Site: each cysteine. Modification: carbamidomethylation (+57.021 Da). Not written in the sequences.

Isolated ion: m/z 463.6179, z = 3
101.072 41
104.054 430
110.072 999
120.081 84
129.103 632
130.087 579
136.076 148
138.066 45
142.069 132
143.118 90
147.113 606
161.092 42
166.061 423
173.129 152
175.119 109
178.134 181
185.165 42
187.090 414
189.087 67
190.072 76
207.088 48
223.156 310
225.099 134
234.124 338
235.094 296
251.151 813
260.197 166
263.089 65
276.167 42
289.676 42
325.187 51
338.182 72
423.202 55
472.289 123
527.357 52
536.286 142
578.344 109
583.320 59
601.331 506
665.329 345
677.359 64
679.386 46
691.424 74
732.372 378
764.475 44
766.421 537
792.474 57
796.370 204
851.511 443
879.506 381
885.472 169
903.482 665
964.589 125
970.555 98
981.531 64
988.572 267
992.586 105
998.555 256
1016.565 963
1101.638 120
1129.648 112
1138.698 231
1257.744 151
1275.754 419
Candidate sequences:
* LHSTPRPLNIIK: 99%
Modifications: none; Calculated mass: 1387.8300 Da; Error: +1.4 ppm; Intensity explained: 47%; Backbone bonds with an ion: 7 of 11; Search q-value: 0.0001; Protein match: Zinc finger transcription factor Trps1 (TRPS1, Q9UHF7); Location: 926-937; Precursor neutral mass: 1387.832 Da
Ions assigned: 110.072: imm. H, 129.103: y1-H2O, 130.087: y1-NH3, 147.113: y1, 223.156: a2, 251.151: b2, 260.197: y2, 325.187: internal PLN, 338.182: b3, 423.202: internal HSTP, 536.286: b5, 578.344: internal PRPLN, 691.424: internal PRPLNI, 988.572: a9, 998.555: b9-H2O, 1016.565: b9, 1129.648: b10, 1138.698: y10, 1257.744: y11-H2O, 1275.754: y11

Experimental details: Species sampled: Homo sapiens. Conditions of this sample: strain: MCF7; material: whole cell lysate; extract: affinity pull-down on immobilised UNC0965 (biotinylated UNC0638). Enzymatic digestion was performed using trypsin. Recorded on Q Exactive. Where isotope peaks gave a fragment's charge, it was converted to its singly charged m/z.